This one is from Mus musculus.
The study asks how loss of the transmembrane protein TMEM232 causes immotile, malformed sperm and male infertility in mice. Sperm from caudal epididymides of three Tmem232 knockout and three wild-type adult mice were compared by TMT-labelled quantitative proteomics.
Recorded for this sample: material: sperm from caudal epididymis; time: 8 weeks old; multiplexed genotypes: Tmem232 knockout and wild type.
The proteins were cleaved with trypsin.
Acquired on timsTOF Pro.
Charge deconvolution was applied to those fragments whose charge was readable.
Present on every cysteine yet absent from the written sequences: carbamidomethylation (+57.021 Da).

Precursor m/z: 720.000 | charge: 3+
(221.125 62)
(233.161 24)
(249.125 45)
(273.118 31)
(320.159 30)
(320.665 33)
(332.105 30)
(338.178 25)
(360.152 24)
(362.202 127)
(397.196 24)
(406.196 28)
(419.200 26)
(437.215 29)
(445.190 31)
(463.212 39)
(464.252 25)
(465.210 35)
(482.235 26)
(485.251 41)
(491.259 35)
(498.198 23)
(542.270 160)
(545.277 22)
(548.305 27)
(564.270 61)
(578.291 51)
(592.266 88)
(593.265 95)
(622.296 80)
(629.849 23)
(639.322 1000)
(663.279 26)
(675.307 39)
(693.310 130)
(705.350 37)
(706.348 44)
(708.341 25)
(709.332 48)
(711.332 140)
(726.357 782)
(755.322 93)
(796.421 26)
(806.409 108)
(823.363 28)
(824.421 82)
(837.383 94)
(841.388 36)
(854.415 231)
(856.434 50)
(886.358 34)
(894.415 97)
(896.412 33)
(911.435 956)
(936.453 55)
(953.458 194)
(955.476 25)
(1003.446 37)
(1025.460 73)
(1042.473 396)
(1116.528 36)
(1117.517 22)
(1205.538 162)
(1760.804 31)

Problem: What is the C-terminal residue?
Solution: That is arginine (R).

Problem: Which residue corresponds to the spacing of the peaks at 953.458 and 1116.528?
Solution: The gap comes to 163.070. The residue that fits is tyrosine (Y), residue mass 163.063.

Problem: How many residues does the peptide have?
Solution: A total of 18 residues.

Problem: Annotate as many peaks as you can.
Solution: y2 338.178, y3 485.251, y4 542.270, y5 639.322, y6 726.357, y7 854.415, y8 911.435, y9 1042.473, y10 1205.538, b2 249.125, b3 362.202, b6 711.332, b7 824.421, b8 953.458, b9 1116.528, y5-NH3 622.296, y6-H2O 708.341, y6-NH3 709.332, y7-NH3 837.383, y7-NH3++ 419.200, y8-NH3 894.415, y9-NH3 1025.460, b4-H2O 491.259, b5-H2O 578.291, b7-H2O 806.409, a2 221.125, a7 796.421, GQS internal 273.118, LEY internal 406.196, SDLE internal 445.190, PGFY internal 465.210

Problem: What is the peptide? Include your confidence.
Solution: TFIFSDLEYMGQSPGFYR (very strong)